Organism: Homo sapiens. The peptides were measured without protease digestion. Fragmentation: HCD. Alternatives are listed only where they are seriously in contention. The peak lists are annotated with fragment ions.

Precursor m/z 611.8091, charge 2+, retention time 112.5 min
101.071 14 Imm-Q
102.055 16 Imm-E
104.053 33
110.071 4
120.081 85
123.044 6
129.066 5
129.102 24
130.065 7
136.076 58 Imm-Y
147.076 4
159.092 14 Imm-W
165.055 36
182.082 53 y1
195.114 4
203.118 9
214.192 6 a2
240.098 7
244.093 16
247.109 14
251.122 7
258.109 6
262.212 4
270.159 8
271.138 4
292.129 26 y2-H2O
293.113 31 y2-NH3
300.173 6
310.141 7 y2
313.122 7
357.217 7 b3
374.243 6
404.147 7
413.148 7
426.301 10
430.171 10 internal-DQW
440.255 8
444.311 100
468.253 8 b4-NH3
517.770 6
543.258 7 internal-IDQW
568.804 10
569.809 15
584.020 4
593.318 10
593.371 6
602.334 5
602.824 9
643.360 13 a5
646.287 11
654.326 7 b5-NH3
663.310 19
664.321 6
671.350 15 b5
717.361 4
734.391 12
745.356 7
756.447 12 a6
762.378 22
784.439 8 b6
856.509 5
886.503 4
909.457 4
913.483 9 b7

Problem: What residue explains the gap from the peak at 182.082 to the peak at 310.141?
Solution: With a residue mass of 128.059, glutamine (Q) matches the gap of 128.059.

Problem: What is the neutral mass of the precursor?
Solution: M = (m/z − 1.00728) × 2 = 1221.604 Da.

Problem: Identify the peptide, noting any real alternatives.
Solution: KIDQWLEQY
Estimated confidence: 99%
Next best: nothing close